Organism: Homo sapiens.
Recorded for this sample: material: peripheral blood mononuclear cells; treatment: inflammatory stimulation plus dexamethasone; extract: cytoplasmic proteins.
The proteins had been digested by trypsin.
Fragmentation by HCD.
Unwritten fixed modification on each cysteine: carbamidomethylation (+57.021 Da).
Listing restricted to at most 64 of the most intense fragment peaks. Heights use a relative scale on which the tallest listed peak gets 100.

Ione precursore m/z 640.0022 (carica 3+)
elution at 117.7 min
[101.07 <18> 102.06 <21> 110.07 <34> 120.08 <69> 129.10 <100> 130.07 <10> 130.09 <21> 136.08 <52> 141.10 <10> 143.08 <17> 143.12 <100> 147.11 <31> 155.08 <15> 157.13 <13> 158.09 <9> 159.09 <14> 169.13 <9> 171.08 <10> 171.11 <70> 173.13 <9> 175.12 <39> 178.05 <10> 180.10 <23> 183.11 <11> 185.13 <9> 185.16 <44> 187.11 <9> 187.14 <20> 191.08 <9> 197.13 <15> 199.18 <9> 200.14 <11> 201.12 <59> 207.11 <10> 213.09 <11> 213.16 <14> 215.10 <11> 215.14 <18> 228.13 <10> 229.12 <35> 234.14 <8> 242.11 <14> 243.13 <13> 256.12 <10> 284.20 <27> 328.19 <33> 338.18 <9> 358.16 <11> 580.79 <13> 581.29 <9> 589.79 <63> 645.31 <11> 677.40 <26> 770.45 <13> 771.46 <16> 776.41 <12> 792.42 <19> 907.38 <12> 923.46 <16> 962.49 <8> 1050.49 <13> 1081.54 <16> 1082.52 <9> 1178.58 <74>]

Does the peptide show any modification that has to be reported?
No modifications to list.

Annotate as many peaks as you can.
147.11 -> y1 +K, 234.14 -> y2 +S, 677.40 -> y6, 792.42 -> y7 +D, 923.46 -> y8 +M, 1081.54 -> y10 +GT, 1178.58 -> y11 +P, 589.79 -> y11++, 171.11 -> b2 +AV, 284.20 -> b3 +L, 129.10 -> y1-H2O, 130.09 -> y1-NH3, 580.79 -> y11-H2O++, 581.29 -> y11-NH3++, 645.31 -> y12-H2O++, 143.12 -> a2, 328.19 -> LVD internal, 358.16 -> DLE internal, 102.06 -> immonium E

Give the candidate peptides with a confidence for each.
- AVLVDLEPGTMDSIRSSK, 0.99

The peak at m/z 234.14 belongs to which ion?
What appears at m/z 234.14 is y2, namely the last 2 residues (SK), charge 1+.

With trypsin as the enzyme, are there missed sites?
n = 1; after R15.